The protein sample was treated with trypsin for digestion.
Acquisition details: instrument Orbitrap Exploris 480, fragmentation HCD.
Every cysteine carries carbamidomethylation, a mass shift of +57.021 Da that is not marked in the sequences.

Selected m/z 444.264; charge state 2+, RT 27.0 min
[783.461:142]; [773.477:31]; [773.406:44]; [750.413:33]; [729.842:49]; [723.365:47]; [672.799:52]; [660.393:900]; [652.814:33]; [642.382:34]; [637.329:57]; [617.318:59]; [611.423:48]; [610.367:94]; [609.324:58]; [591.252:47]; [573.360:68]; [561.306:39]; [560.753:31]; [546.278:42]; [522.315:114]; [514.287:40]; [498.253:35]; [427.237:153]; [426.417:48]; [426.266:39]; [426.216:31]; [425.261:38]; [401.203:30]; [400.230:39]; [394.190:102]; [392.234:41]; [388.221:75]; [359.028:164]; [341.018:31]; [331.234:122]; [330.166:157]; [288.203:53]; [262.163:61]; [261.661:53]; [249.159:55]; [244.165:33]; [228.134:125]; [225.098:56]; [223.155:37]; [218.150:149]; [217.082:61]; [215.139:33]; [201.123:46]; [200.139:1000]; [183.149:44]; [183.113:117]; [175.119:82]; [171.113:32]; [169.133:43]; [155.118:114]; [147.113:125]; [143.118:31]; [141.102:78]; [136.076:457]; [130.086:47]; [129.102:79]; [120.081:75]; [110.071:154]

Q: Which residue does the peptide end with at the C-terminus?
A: Residue: lysine (K).

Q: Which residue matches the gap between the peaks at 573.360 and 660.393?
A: Subtraction gives 87.033, which matches the residue mass of serine (S) (87.032).

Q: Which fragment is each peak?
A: 147.113 is y1, 218.150 is y2, 331.234 is y3, 573.360 is y5, 660.393 is y6, 773.477 is y7, 228.134 is b2, 129.102 is y1-H2O, 130.086 is y1-NH3, 201.123 is y2-NH3, 642.382 is y6-H2O, 200.139 is a2, 217.082 is int SE, 330.166 is int ISE

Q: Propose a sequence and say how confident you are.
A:
#1 NISEIIAK, probability 99%

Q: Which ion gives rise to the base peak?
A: The annotation at m/z 200.139 is a2, which stands for the first 2 residues (NI), charge 1+, minus CO.